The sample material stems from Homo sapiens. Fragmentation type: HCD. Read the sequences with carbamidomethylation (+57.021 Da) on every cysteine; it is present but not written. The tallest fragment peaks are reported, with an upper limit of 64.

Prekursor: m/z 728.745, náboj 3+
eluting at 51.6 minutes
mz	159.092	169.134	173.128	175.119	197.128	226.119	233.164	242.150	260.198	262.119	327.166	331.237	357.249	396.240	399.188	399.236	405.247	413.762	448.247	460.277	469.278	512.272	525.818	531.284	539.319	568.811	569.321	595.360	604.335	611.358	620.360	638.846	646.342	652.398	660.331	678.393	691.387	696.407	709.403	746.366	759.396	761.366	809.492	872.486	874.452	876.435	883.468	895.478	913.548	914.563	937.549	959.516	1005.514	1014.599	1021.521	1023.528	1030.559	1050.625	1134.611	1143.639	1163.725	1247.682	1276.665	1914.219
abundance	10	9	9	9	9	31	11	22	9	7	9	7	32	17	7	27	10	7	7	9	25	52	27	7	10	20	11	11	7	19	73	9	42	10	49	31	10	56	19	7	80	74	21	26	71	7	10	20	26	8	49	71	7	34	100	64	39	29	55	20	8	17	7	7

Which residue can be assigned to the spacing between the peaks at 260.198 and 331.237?
Gap 71.039: alanine (A), residue mass 71.037.

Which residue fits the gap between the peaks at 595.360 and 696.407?
The gap is 101.047, which matches threonine (T), residue mass 101.048.

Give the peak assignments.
[(260.198, "y2 +LK"), (331.237, "y3 +A"), (460.277, "y4 +E"), (646.342, "y6 +GE"), (761.366, "y7 +D"), (874.452, "y8 +L"), (1021.521, "y9 +F"), (1134.611, "y10 +L"), (1247.682, "y11 +L"), (399.236, "b4"), (595.360, "b6 +PV"), (696.407, "b7 +T"), (809.492, "b8 +L"), (405.247, "b8++"), (937.549, "b9 +Q"), (469.278, "b9++"), (1050.625, "b10 +L"), (525.818, "b10++"), (1163.725, "b11 +L"), (678.393, "b7-H2O"), (396.240, "b8-H2O++"), (169.134, "int. PV-CO"), (197.128, "int. PV"), (242.150, "int. LQ"), (539.319, "int. PVTLQ")]

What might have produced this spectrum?
KQAAPVTLQLLFLDGEEALK [very high, 99%]

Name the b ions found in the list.
b4, b6, b7, b8, b9, b10 and b11.

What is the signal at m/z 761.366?
mz=761.366; ion=y7; description=the last 7 residues (DGEEALK), charge 1+

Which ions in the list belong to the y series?
y2, y3, y4, y6, y7, y8, y9, y10 and y11.